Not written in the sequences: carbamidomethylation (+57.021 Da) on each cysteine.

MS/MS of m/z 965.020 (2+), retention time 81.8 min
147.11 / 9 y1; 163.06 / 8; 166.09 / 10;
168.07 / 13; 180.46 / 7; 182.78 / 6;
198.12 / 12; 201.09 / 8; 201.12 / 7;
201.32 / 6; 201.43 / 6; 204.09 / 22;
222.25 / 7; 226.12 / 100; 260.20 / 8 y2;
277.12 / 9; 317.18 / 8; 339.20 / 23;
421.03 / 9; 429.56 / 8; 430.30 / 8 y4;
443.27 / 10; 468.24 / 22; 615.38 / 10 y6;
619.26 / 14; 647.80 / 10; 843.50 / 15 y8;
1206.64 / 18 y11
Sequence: GVPQIEVSFELDANGILK
How sure: good
Mods: none

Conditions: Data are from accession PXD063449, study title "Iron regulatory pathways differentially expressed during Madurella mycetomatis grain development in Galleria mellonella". Sample from Madurella mycetomatis. Conditions of this sample: strain: MM55; material: mycelia; treatment: iron limitation; time: 7 days; medium: iron-deplete yeast nitrogen base with glucose and glutamine, pH 6.5; extract: SDS lysate, FASP tryptic digest. Protein digestion was performed with trypsin. Spectra were recorded on Q Exactive using HCD fragmentation.